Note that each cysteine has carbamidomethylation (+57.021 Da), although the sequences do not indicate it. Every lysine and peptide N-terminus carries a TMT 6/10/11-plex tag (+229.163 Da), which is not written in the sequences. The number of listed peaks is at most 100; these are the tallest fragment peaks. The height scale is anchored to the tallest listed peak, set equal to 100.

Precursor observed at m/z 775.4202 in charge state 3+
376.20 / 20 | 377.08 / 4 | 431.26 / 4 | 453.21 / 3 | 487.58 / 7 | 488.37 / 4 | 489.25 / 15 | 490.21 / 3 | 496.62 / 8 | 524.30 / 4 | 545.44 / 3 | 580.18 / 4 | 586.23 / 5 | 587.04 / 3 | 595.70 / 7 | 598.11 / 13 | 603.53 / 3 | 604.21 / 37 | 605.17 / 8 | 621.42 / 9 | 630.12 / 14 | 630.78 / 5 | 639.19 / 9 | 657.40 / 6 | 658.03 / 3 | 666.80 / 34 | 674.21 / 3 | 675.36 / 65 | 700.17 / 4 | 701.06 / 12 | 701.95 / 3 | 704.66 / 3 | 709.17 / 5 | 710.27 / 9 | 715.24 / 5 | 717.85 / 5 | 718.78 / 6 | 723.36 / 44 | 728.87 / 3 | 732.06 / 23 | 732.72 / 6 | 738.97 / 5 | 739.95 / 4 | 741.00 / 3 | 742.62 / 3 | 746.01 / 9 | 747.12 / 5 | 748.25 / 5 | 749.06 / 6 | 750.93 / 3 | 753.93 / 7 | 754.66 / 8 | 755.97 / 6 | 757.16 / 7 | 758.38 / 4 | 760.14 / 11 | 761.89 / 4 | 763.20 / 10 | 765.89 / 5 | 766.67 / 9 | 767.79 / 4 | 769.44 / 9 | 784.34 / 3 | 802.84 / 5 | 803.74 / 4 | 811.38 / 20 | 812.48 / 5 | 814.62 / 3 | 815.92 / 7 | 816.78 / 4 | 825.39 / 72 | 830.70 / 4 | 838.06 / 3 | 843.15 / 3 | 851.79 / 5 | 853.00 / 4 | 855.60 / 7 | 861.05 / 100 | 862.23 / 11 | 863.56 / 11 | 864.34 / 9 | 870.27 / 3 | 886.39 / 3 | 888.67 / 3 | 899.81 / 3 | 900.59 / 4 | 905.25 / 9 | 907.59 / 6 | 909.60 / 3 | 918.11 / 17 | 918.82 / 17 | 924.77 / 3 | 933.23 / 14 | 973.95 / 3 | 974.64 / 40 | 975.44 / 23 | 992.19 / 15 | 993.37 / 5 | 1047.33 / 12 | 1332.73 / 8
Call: HSGSPPLSPTSWWADLK (very high)
Modified residues: only the fixed ones
Molecular formula: C102[13C]8H164N24[15N]2O29
Monoisotopic mass: 2323.2367 Da
Precursor error: +0.9 ppm
Matched intensity: 58%
Bonds covered: 10 of 16
Species: Mus musculus
Stretches of unproven order: H1-S4, P9-S11
Explained peaks:
ion	m/z
y1	376.20
y2	489.25
y3	604.21
y4	675.36
y6	1047.33
y9	1332.73
y9²⁺	666.80
y10²⁺	710.27
y11²⁺	766.67
b4	598.11
b7	905.25
b8	992.19
b11²⁺	639.19
b12²⁺	732.06
b13²⁺	825.39
b15²⁺	918.82
b16²⁺	974.64
y3-H2O	586.23
b11-H2O²⁺	630.12
b12-H2O²⁺	723.36
b14²⁺ or y5	861.05
parent-H2O³⁺	769.44
y1 13C	377.08
y2 13C	490.21
y3 13C	605.17
b8 13C	993.37

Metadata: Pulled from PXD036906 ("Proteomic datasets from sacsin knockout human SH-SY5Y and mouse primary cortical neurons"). Sample species: Mus musculus. The digestion used trypsin. Fragmentation type: CID. Fragment masses are of low resolution, good to about 0.5 m/z.